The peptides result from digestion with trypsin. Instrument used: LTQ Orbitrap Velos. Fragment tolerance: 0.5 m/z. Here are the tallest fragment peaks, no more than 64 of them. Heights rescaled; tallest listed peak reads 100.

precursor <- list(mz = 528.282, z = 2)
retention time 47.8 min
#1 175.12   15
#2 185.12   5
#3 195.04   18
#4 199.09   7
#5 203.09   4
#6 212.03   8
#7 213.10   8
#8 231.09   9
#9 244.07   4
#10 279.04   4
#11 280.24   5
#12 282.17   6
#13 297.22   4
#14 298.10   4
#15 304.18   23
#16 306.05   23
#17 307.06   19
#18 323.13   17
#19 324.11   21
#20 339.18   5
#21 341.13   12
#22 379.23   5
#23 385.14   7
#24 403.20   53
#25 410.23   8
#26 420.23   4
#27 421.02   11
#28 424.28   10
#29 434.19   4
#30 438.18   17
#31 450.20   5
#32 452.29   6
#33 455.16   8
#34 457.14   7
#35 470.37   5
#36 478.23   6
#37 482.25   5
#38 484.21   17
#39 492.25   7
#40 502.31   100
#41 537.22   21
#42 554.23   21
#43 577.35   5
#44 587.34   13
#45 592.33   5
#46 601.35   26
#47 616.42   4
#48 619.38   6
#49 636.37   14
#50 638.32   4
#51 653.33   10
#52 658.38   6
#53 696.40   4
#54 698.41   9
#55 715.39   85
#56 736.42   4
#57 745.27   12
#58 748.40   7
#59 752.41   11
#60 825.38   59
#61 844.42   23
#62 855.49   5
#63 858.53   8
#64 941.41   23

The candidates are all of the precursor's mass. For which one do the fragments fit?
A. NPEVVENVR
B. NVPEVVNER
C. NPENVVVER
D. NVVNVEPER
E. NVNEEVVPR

C
Counting the matched b and y ions gives 7 for A, 7 for B, 14 for C, 4 for D and 4 for E.

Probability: 99%
Fragment ions: 175.12 (y1), 304.18 (y2), 403.20 (y3), 502.31 (y4), 601.35 (y5), 715.39 (y6), 844.42 (y7), 941.41 (y8), 212.03 (b2), 341.13 (b3), 455.16 (b4), 554.23 (b5), 653.33 (b6), 752.41 (b7), 385.14 (y3-H2O), 484.21 (y4-H2O), 698.41 (y6-NH3), 195.04 (b2-NH3), 323.13 (b3-H2O), 324.11 (b3-NH3), 438.18 (b4-NH3), 537.22 (b5-NH3), 636.37 (b6-NH3)